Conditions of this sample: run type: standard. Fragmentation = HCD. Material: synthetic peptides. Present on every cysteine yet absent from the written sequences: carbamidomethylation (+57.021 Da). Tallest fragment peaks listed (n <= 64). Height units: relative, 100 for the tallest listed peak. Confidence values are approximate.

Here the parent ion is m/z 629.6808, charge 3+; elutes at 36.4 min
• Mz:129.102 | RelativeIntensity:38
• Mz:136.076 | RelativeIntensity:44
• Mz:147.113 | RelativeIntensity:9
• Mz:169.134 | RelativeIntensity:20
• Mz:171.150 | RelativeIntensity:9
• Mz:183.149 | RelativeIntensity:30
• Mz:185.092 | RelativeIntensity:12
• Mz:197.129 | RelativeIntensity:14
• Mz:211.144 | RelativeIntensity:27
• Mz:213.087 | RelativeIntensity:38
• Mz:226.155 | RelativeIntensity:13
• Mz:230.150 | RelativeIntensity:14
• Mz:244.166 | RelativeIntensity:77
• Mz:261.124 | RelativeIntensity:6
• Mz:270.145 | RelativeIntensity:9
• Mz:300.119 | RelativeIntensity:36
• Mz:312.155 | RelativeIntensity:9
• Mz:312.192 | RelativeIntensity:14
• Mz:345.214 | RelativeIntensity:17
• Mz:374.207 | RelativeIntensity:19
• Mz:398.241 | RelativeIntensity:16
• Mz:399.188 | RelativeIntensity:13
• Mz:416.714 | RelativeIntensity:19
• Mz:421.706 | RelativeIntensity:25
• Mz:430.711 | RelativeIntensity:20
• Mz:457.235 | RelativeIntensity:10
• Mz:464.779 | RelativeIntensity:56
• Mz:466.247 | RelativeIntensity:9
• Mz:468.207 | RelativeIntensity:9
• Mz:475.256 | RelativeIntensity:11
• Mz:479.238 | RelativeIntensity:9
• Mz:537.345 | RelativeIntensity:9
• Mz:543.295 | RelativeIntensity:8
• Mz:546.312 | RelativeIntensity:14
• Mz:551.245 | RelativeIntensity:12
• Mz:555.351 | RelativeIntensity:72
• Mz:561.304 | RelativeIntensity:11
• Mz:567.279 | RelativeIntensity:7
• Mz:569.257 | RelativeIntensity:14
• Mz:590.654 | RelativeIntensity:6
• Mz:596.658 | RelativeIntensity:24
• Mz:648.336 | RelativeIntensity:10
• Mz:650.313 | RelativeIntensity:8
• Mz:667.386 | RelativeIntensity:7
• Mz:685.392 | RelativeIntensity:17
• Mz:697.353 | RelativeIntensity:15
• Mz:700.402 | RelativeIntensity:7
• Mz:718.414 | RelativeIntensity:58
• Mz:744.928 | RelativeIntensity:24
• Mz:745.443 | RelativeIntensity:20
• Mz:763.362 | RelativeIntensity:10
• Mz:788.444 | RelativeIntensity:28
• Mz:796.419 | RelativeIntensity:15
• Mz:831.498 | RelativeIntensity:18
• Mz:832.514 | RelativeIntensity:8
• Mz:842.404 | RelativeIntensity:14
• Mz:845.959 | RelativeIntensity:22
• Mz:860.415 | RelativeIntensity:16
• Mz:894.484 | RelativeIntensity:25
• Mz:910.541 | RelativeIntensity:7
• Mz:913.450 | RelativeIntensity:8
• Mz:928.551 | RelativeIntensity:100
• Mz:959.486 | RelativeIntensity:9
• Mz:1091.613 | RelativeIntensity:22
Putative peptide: VPDSPATKYPIYPLTPK (secure)
Modified residues: none
Calculated mass: 1886.0190 Da
Precursor neutral mass: 1886.021 Da
Peaks accounted for:
928.551,y8
244.166,y2
555.351,y5
718.414,y6
464.779,y8^2
136.076,imm(Y)
213.087,PD internal
129.102,y1-H2O
300.119,PDS internal
183.149,PI-CO internal
788.444,y14^2
211.144,PI internal
894.484,y16^2
744.928,y13^2
596.658,y16^3
1091.613,y9
845.959,y15^2
169.134,a2
374.207,YPI internal
831.498,y7
345.214,y3
685.392,PIYPLT internal
398.241,PATK internal
796.419,b8
312.192,PLT internal
546.312,y9^2
197.129,b2
230.150,TK internal
569.257,PDSPAT internal
226.155,y2-H2O
399.188,b4
185.092,SP internal
475.256,YPLT internal
561.304,PATKY internal
959.486,b9
537.345,y5-H2O
468.207,PDSPA internal
270.145,PAT internal
312.155,b3
147.113,y1
650.313,b7-H2O
700.402,y6-H2O
910.541,y8-H2O
567.279,b6
261.124,YP internal